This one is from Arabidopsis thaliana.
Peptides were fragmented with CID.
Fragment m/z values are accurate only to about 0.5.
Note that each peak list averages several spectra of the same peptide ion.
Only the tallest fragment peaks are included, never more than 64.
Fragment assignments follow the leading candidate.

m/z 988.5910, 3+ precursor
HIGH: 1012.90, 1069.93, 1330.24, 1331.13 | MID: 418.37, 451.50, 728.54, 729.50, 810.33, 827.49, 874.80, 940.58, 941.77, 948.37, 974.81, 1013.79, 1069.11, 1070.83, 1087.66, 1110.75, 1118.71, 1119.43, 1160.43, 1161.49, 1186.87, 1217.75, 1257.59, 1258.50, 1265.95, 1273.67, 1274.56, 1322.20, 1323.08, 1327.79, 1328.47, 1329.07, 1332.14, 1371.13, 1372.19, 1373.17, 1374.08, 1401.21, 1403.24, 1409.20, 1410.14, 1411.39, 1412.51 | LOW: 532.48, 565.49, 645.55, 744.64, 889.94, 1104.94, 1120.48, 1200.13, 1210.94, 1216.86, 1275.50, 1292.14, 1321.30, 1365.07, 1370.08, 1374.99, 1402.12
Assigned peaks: {"451.50": "y1", "565.49": "y2", "728.54": "y3", "827.49": "y4", "940.58": "y5", "889.94": "y9^2", "1110.75": "y13^2", "1160.43": "y14^2", "418.37": "b1", "532.48": "b2", "645.55": "b3", "744.64": "b4", "974.81": "b6", "1087.66": "b7", "1186.87": "b8", "810.33": "b9^2", "874.80": "b10^2", "948.37": "b11^2", "1012.90": "b12^2", "1069.11": "b13^2", "1118.71": "b14^2", "1257.59": "b16^2", "1216.86": "y7 or y15^2", "729.50": "y3 iso1", "941.77": "y5 iso1"}
Peptide: [+304.2054]-INIVTEIVK[+304.2054]EFELVYNK[+304.2054]
Posterior probability: 0.99
PTMs: an iTRAQ 8-plex tag on the N-terminus, an iTRAQ 8-plex tag on K9 and an iTRAQ 8-plex tag on K17 | Intensity explained: 39% | Backbone bonds with an ion: 15 of 16 | Protein's organism: Arabidopsis thaliana